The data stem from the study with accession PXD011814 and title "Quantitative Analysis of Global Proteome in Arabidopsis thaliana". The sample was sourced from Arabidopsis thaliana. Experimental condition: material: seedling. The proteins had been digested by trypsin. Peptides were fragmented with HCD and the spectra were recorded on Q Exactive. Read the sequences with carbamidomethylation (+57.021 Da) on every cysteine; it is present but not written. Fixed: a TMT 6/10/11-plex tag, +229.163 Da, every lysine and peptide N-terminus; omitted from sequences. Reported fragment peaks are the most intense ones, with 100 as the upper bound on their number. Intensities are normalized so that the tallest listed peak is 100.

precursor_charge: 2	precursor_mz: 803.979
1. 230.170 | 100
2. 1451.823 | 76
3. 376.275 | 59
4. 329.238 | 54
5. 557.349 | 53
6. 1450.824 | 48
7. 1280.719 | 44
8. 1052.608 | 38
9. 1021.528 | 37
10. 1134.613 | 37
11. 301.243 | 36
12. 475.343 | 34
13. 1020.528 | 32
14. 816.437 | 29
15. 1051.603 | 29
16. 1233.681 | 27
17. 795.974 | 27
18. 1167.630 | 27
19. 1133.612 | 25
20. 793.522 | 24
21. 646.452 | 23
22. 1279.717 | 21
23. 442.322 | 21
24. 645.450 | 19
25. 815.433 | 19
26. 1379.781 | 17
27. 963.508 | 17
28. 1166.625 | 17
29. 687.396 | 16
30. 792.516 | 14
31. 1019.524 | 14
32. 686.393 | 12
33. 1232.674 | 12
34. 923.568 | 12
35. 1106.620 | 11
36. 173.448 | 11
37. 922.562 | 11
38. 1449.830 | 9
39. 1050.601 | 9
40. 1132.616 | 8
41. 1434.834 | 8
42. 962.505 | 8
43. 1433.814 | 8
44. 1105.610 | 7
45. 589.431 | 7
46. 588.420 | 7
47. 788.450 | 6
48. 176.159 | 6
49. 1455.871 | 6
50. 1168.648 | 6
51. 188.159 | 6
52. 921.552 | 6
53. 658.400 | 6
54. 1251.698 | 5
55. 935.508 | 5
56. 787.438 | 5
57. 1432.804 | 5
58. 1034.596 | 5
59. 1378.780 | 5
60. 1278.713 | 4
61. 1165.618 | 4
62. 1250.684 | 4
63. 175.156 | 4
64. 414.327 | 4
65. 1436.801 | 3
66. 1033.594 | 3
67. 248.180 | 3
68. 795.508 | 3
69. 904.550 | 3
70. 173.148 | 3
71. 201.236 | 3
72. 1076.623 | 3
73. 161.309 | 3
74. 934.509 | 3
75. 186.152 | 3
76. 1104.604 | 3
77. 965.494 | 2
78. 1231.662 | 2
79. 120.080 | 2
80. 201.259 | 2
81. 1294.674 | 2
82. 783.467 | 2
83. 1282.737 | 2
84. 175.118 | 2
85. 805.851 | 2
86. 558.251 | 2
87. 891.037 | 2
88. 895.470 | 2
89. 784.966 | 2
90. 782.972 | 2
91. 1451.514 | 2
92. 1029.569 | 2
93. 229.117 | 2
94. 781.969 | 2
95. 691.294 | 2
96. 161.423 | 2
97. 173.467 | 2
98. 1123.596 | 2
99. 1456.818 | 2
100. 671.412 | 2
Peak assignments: 376.28: y1 +K; 475.34: y2 +V; 645.45: y4 +GI; 792.52: y5 +F; 921.55: y6 +E; 1050.60: y7 +E; 1165.62: y8 +D; 1278.71: y9 +L; 329.24: b1 +V; 442.32: b2 +L; 557.35: b3 +D; 686.39: b4 +E; 815.43: b5 +E; 962.51: b6 +F; 1019.52: b7 +G; 1132.62: b8 +I; 301.24: a1; 414.33: a2; 658.40: a4; 787.44: a5; 934.51: a6; 1104.60: a8; 120.08: immonium F; 230.17: cleaved tag
Likeliest peptide: VLDEEFGIVK
Est. probability: 99%
Elemental formula: C69[13C]8H125N13[15N]2O21; Monoisotopic mass: 1605.9384 Da; Share of listed intensity explained: 37%; Cleavages seen: 9 of 9; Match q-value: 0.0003; Measured neutral mass: 1605.943 Da